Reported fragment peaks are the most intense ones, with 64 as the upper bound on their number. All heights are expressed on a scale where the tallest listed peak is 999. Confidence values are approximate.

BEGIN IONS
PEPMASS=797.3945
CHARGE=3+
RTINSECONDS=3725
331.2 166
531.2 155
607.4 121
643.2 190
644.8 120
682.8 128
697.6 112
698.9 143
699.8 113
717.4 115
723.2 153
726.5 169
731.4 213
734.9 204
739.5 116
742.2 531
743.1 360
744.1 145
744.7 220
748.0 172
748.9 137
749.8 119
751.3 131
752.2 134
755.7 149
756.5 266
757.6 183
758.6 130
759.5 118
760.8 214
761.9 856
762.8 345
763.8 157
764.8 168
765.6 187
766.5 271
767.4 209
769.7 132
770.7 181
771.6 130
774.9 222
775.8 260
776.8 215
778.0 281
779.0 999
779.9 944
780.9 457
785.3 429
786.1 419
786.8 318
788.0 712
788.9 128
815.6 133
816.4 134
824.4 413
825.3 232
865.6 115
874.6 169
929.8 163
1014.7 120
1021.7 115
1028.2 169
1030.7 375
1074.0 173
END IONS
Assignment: QGTFHSQQALDYGTNVVGGVSPK 0.90
Molecular formula: C104H160N30O35 | Mass error: -1.9 ppm | Bonds covered: 6 of 22 | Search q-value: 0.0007 | Neutral mass: 2389.162 Da | Order not shown by the fragments: Q1-D11, Y12-G13, T14-N15, V17-V20, P22-K23
Fragment matches: {"y3 +SPK": 331.2, "y7": 643.2, "y8 +V": 742.2, "b11++": 607.4, "b13++ +YG": 717.4, "b15++ +TN": 824.4, "b20++": 1030.7, "b21++ +S": 1074.0}

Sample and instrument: Material from Pieris rapae rapae was analysed. Sample details: health: wild-caught adult male. The digestion used trypsin. Fragmentation by CID; spectra measured on Orbitrap Fusion Lumos. Expect fragment mass errors of up to 0.5 m/z.